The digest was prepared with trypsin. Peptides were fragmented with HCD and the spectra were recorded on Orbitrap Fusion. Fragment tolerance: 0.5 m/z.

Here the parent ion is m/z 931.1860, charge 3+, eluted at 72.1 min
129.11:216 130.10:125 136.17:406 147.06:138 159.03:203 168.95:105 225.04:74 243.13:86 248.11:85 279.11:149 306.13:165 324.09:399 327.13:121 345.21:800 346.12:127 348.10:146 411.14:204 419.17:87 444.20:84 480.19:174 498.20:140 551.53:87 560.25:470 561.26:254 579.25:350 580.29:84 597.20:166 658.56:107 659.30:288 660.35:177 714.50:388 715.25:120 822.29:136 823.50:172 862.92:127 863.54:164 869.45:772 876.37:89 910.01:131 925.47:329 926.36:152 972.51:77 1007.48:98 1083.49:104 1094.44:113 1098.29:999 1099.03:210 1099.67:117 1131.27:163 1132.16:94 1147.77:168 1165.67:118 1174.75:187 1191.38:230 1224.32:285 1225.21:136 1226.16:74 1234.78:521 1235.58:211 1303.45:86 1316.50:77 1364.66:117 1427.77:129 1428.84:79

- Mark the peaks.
  147.06: y1 +K, 248.11: y2 +T, 345.21: y3 +P, 444.20: y4 +V, 1427.77: y12, 714.50: y12^2, 1098.29: y19^2, 1147.77: y20^2 +V, 1191.38: y21^2 +S, 1234.78: y22^2 +S, 823.50: y22^3, 1303.45: y23^2 +H, 869.45: y23^3, 324.09: b3 +SVH, 411.14: b4 +S, 498.20: b5 +S, 597.20: b6 +V, 1364.66: b13, 1174.75: b21^2, 1224.32: b22^2 +V, 129.11: y1-18, 327.13: y3-18, 168.95: b2-18, 306.13: b3-18, 480.19: b5-18, 579.25: b6-18, 1165.67: b21-18^2, 159.03: a2, 925.47: precursor-18^3, 580.29: b6-18 M+1, 1428.84: y12 M+1

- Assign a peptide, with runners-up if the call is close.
  #1 SVHSSVPLLNSKDPIDRIIEFVPTK (confidence 99%)

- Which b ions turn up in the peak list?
  b3, b4, b5, b6, b13, b21 and b22.

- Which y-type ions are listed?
  y1, y2, y3, y4, y12, y19, y20, y21, y22 and y23.